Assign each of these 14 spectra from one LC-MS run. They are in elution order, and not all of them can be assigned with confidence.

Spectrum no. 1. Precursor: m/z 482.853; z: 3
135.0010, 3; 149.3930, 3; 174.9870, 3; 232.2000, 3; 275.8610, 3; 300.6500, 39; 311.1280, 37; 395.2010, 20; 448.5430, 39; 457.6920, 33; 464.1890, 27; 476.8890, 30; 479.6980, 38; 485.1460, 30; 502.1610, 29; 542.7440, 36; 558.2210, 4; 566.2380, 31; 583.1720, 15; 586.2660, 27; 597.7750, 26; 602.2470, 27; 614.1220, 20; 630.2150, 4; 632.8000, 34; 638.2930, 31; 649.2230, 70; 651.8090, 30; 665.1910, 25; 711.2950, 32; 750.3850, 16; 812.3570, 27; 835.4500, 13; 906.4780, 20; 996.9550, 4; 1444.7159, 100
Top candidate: HM(+15.99)GC(+57.02)FC(+57.02)DQGYR
Probability: 90%
Chemical formula: C58H83N19O19S3
From protein: Mitochondrial Carrier (MC) Family (AM587_10004664, W2LUN1)
Location: 158-168
Explained peaks: {"b5": 649.2230, "y5": 638.2930, "b4": 502.1610, "y7-H2O(2+)": 464.1890, "y3": 395.2010}

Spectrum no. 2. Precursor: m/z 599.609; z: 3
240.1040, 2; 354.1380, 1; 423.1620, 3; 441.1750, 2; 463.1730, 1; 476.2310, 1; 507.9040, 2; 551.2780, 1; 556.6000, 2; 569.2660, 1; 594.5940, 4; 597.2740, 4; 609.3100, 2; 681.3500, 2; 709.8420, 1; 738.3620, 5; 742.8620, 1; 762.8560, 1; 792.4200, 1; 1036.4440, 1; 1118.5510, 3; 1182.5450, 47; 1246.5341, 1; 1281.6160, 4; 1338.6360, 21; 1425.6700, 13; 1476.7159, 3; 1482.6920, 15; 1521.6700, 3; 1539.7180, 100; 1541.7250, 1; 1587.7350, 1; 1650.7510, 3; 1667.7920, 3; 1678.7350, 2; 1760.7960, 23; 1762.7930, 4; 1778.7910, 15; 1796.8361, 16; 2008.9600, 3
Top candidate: EQGGSGVPLDRDEYM(+15.99)K
Probability: 90%
Chemical formula: C74H117N21O29S
Explained peaks: {"y14": 1539.7180, "y9": 1182.5450, "y11": 1338.6360, "y13": 1482.6920, "y12": 1425.6700, "y10": 1281.6160, "y9-CH4SO": 1118.5510, "y15-NH3": 1650.7510, "b5-H2O": 441.1750, "b4-H2O": 354.1380}

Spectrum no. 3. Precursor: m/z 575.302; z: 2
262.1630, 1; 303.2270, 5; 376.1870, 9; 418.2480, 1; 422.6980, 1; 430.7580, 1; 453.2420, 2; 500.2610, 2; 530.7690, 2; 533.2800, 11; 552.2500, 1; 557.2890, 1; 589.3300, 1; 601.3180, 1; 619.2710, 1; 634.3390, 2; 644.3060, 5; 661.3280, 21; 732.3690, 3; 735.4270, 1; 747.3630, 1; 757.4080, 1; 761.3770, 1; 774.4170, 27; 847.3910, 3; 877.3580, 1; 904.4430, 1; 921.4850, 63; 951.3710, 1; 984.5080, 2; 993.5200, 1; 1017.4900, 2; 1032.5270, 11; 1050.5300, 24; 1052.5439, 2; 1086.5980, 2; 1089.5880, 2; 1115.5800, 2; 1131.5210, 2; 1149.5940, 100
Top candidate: VEFLQDDKR
Probability: 99%
Chemical formula: C50H80N14O17
Explained peaks: {"precursor": 1149.5940, "y7": 921.4850, "y6": 774.4170, "y8": 1050.5300, "y5": 661.3280, "y4": 533.2800, "y8-H2O": 1032.5270, "b3": 376.1870, "y5-NH3": 644.3060, "b7": 847.3910, "b6": 732.3690, "y7-NH3": 904.4430, "y3": 418.2480}

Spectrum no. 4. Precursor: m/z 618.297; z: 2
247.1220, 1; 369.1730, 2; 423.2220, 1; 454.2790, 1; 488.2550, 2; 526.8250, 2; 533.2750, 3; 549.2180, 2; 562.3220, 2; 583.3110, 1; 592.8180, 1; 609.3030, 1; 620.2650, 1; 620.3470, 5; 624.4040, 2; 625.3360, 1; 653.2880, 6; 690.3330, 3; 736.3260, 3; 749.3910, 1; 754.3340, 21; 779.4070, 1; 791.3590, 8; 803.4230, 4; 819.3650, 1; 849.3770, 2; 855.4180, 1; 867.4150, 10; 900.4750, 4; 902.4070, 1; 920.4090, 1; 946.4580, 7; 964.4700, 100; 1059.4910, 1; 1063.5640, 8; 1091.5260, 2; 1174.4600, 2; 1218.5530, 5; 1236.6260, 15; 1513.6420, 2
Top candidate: GDVPLTETM(+15.99)EK
Probability: 90%
Chemical formula: C51H86N12O21S
Explained peaks: {"y8": 964.4700, "y6": 754.3340, "y7": 867.4150, "y8-H2O": 946.4580, "y5": 653.2880, "y7-CH4SO": 803.4230, "y8-CH4SO": 900.4750, "y6-H2O": 736.3260, "y6-CH4SO": 690.3330, "b4": 369.1730, "b6": 583.3110}

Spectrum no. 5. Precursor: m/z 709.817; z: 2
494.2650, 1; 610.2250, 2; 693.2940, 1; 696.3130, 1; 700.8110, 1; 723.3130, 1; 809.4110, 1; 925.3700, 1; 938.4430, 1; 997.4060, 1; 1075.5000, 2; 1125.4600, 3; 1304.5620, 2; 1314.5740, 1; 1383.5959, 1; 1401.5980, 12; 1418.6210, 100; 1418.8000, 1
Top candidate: DNNHELSDAEFK
Probability: 90%
Chemical formula: C59H87N17O24
Explained peaks: {"precursor": 1418.6210, "b10": 1125.4600, "b5": 610.2250, "y9": 1075.5000, "y7": 809.4110, "y6": 696.3130, "y8": 938.4430, "b6": 723.3130, "b8": 925.3700, "y4": 494.2650, "precursor-H2O(2+)": 700.8110}

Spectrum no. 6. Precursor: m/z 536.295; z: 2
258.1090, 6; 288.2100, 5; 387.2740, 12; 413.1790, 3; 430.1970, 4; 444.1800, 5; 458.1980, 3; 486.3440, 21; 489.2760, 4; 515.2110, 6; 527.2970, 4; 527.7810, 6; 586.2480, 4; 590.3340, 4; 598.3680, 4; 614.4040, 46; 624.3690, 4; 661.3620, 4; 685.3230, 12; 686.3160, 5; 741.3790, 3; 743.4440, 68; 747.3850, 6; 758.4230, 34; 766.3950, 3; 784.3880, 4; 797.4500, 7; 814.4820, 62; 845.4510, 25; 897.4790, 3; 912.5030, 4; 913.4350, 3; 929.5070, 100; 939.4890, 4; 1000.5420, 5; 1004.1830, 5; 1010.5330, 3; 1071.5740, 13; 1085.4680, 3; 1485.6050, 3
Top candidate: AADAEQVVLR
Probability: 99%
Chemical formula: C45H78N14O16
Explained peaks: {"y8": 929.5070, "y6": 743.4440, "y7": 814.4820, "y5": 614.4040, "y4": 486.3440, "b7": 685.3230, "y3": 387.2740, "y7-NH3": 797.4500, "b3": 258.1090, "precursor-NH3(2+)": 527.7810, "y9": 1000.5420, "y2": 288.2100, "b8": 784.3880, "a5": 430.1970, "precursor-H2O(2+)": 527.2970, "b6": 586.2480, "b9": 897.4790, "b5": 458.1980}

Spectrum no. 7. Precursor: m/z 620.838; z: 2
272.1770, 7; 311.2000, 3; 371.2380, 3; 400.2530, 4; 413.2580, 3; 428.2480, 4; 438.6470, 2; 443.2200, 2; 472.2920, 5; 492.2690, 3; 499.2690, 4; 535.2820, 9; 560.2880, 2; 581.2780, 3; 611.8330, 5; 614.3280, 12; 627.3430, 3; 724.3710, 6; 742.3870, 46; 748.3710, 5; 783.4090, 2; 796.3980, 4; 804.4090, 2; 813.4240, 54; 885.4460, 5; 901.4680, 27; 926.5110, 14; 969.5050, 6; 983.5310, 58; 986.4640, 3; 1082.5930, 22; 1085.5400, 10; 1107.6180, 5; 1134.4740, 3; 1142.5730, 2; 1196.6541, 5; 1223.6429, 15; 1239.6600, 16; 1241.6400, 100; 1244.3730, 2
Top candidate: ASVGLAQNEVPR
Probability: 99%
Chemical formula: C52H89N17O18
From protein: Lateral signaling target protein 2 (AM587_10003934, W2I6D7)
Location: 220-231
Explained peaks: {"y9": 983.5310, "y7": 813.4240, "y6": 742.3870, "y10": 1082.5930, "y8": 926.5110, "y5": 614.3280, "y2": 272.1770, "b10": 969.5050, "b8-NH3": 724.3710, "precursor-H2O(2+)": 611.8330, "y7-NH3": 796.3980, "b5": 428.2480, "y3": 371.2380, "y9(2+)": 492.2690, "b7": 627.3430}

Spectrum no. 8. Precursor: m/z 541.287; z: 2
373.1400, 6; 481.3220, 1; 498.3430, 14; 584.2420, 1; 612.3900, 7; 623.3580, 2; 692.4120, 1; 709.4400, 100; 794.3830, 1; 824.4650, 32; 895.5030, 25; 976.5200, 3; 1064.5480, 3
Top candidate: DAADPNPLIR
Probability: 99%
Chemical formula: C46H76N14O16
From protein: Beta-adaptin protein C (AM587_10008994, W2P8X7)
Location: 110-119
Explained peaks: {"y6": 709.4400, "y7": 824.4650, "y8": 895.5030, "y4": 498.3430, "y5": 612.3900, "b4": 373.1400, "y6-NH3": 692.4120, "b6": 584.2420, "y4-NH3": 481.3220, "b8": 794.3830}

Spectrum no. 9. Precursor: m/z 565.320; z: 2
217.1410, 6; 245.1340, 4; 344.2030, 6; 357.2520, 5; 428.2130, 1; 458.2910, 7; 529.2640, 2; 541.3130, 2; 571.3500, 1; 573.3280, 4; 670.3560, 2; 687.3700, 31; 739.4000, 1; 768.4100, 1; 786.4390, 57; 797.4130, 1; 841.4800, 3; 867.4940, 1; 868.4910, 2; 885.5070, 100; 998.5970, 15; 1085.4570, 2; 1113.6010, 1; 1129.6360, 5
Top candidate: MIVVNDTPIK
Probability: 99%
Chemical formula: C50H88N12O15S
Explained peaks: {"y8": 885.5070, "y7": 786.4390, "y6": 687.3700, "y9": 998.5970, "a2": 217.1410, "b3": 344.2030, "y3": 357.2520, "precursor": 1129.6360, "y5": 573.3280, "b2": 245.1340, "y8-NH3": 868.4910, "y8-H2O": 867.4940}

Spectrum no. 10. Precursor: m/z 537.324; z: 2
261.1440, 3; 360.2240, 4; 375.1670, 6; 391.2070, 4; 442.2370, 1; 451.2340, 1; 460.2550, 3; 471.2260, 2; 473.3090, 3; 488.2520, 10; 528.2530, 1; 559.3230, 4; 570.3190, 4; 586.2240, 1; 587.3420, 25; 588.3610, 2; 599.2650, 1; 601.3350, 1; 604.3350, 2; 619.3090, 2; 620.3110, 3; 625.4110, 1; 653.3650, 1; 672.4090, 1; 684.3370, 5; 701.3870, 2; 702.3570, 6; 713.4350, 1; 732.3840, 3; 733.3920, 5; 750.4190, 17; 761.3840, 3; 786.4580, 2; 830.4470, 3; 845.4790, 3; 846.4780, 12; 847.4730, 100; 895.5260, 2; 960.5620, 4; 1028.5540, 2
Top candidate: LLPYNLVNK
Probability: 99%
Chemical formula: C51H84N12O13
Explained peaks: {"y7": 847.4730, "y5": 587.3420, "y6": 750.4190, "internal-LPYN": 488.2520, "internal-PYN": 375.1670, "y6-NH3": 733.3920, "y5-NH3": 570.3190, "y3": 360.2240, "y8": 960.5620, "y7-NH3": 830.4470, "y4": 473.3090, "b5": 601.3350}

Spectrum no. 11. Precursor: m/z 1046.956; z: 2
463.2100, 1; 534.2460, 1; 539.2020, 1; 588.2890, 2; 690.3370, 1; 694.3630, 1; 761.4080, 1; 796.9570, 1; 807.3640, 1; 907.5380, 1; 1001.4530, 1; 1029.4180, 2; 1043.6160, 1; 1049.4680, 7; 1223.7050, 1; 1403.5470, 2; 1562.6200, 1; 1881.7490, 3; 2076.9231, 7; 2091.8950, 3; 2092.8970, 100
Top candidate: TLGTC(+57.02)VC(+57.02)FDGYEGVAC(+57.02)QR
Probability: 60%
Explained peaks: {"precursor": 2092.8970, "b12": 1403.5470, "y4": 534.2460, "y3": 463.2100, "y6": 690.3370}

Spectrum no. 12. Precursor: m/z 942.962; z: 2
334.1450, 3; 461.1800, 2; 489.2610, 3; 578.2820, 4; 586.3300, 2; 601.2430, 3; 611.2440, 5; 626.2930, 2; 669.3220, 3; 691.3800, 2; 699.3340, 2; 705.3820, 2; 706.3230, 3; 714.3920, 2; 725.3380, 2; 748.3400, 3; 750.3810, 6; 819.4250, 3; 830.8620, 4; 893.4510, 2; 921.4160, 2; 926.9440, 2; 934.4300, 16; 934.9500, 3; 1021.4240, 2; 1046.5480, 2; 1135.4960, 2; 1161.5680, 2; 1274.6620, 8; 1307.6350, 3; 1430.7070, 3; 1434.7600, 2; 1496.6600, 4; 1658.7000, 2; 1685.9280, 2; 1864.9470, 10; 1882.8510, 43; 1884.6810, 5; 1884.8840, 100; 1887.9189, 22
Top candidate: M(+15.99)SVNYLDINQISDQTK
Probability: 90%
Chemical formula: C79H129N21O30S
Explained peaks: {"precursor-NH3(2+)": 934.4300, "y11": 1274.6620, "b5": 611.2440, "y5": 578.2820, "y7": 819.4250, "b11": 1307.6350, "b3": 334.1450, "b6-H2O": 706.3230, "y9": 1046.5480, "y10": 1161.5680}

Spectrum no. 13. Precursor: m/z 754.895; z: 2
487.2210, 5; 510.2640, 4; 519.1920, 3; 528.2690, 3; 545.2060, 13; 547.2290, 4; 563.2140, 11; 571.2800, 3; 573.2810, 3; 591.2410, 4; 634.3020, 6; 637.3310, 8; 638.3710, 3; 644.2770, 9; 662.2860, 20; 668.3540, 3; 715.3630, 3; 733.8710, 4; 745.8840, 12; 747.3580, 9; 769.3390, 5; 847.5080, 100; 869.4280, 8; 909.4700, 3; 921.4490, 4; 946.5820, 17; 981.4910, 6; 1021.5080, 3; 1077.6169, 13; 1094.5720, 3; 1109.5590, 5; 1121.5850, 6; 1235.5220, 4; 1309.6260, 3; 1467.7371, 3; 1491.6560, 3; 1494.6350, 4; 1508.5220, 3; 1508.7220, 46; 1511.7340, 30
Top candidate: ASDGTMVPISLVYR
Probability: 60%
Explained peaks: {"y7": 847.5080, "b7": 662.2860, "y8": 946.5820, "y9": 1077.6169, "b6-H2O": 545.2060, "precursor-H2O(2+)": 745.8840, "b6": 563.2140, "b7-H2O": 644.2770}

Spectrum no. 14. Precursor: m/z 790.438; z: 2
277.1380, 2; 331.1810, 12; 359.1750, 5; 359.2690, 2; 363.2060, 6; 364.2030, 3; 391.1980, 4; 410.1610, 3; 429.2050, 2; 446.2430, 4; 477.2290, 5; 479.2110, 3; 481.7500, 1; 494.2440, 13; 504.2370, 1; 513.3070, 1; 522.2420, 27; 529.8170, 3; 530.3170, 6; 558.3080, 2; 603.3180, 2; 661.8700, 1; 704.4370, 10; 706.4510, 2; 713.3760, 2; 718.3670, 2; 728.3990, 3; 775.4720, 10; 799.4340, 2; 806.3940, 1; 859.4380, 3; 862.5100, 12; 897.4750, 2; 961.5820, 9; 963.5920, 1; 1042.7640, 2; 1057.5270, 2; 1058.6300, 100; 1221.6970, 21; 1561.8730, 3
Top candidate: MGGLYPVSAPYLALK
Probability: 90%
Chemical formula: C75H118N16O19S
Explained peaks: {"y10": 1058.6300, "b5": 522.2420, "y11": 1221.6970, "a5": 494.2440, "a4": 331.1810, "y8": 862.5100, "y7": 775.4720, "y6": 704.4370, "y9": 961.5820, "b4": 359.1750, "internal-GGLY": 391.1980, "y10(2+)": 529.8170, "b7": 718.3670, "b5-H2O": 504.2370}

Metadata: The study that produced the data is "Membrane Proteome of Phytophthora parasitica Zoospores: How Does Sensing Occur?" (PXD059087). This sample is of Phytophthora nicotianae origin. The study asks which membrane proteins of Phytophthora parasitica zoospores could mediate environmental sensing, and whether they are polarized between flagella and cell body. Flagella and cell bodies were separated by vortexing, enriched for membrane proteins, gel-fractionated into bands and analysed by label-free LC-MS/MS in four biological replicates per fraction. Conditions of this sample: material: zoospore flagella membrane fraction; time: zoospore stage; medium: V8 liquid medium, then 2% water agar for 7 days, zoospores released in water; extract: membrane-enriched (Mem-PER), SDS-PAGE gel band in-gel tryptic digest. Digestion enzyme: trypsin. Acquired on timsTOF Pro.